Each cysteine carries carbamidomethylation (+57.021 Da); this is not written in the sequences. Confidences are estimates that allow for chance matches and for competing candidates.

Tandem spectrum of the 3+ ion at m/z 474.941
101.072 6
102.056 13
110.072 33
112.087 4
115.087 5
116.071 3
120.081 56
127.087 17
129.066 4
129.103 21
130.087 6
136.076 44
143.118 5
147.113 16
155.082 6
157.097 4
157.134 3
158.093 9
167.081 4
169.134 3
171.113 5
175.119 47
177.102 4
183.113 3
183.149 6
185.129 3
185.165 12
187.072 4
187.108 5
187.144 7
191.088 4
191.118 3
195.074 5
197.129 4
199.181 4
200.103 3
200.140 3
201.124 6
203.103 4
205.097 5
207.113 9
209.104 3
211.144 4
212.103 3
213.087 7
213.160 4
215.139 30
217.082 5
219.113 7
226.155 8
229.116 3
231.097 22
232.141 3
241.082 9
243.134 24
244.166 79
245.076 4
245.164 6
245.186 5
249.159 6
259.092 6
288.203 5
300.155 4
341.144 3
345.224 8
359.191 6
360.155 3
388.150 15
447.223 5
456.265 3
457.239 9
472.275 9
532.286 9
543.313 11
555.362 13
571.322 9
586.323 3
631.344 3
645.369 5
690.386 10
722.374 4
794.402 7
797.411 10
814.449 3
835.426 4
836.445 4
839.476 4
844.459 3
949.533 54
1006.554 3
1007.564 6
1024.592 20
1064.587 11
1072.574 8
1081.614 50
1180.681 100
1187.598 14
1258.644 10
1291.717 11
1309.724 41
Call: IEVGPLSRPEAVR
Certainty: very high
Intensity explained: 35% | Backbone bonds with an ion: 8 of 12 | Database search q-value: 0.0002 | Order taken from the database: P5-L6, S7-R8, P9-E10, A11-V12
Peak identities: 175.119 y1+, 345.224 y3+, 571.322 y5+, 814.449 y7+, 1024.592 y9+, 1081.614 y10+, 1180.681 y11+, 1309.724 y12+, 243.134 b2+, 158.093 y1-NH3+, 457.239 y4-NH3+, 1007.564 y9-NH3+, 1064.587 y10-NH3+, 1291.717 y12-H2O+, 215.139 a2+, 300.155 int(EAV), 102.056 imm. E, 112.087 imm. R-NH3

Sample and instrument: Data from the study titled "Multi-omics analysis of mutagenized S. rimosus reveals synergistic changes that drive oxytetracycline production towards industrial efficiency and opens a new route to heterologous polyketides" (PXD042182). Organism: Streptomyces rimosus subsp. rimosus. Sample details: material: cells. The proteins underwent trypsin digestion. Data were collected on Q Exactive HF. Processing: isotope clusters collapsed and converted to charge 1; other peaks left as measured.